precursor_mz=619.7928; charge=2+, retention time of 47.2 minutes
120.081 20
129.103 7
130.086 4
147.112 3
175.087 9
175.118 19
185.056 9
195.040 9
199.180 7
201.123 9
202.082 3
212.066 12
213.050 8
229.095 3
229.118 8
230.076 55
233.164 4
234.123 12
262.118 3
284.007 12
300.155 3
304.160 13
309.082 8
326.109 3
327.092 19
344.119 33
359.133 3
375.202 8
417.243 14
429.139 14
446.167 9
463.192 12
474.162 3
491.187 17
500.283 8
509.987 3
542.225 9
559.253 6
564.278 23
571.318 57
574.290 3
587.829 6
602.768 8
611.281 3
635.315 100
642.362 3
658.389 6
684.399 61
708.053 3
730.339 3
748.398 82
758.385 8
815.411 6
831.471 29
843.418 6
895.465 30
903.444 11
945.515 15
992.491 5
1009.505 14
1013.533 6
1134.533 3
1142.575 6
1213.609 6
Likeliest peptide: DNNFLAM[Oxidation]LER, high
Mods: oxidation on M7
Elemental formula: C52H83N15O18S
Calculated monoisotopic mass: 1237.5761 Da
Protein match: Protein N-lysine methyltransferase METTL21A (METTL21A, Q8WXB1)
Observed mass: 1237.571 Da
Residues whose order the peaks leave open: D1-N2
Marked peaks:
120.081 20 Imm-F
129.103 7 ?
130.086 4 ?
147.112 3 ?
175.087 9 ?
175.118 19 y1
185.056 9 ?
195.040 9 ?
199.180 7 ?
201.123 9 ?
202.082 3 a2
212.066 12 b2-H2O
213.050 8 b2-NH3
229.095 3 ?
229.118 8 ?
230.076 55 b2
233.164 4 ?
234.123 12 internal NF-CO
262.118 3 internal NF
284.007 12 ?
300.155 3 ?
304.160 13 y2
309.082 8 ?
326.109 3 b3-H2O
327.092 19 b3-NH3
344.119 33 b3
359.133 3 ?
375.202 8 internal NFL
417.243 14 y3
429.139 14 ?
446.167 9 ?
463.192 12 a4
474.162 3 b4-NH3
491.187 17 b4
500.283 8 y4-CH4SO
509.987 3 ?
542.225 9 ?
559.253 6 ?
564.278 23 y4
571.318 57 y5-CH4SO
574.290 3 ?
587.829 6 ?
602.768 8 ?
611.281 3 p-NH3++
635.315 100 y5
642.362 3 ?
658.389 6 ?
684.399 61 y6-CH4SO
708.053 3 ?
730.339 3 ?
748.398 82 y6
758.385 8 ?
815.411 6 ?
831.471 29 y7-CH4SO
843.418 6 ?
895.465 30 y7
903.444 11 ?
945.515 15 y8-CH4SO
992.491 5 y8-NH3
1009.505 14 y8
1013.533 6 ?
1134.533 3 ?
1142.575 6 ?
1213.609 6 ?

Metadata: Sampled organism(s): Homo sapiens. Proteins were cut into peptides with trypsin. Precursors were fragmented using HCD.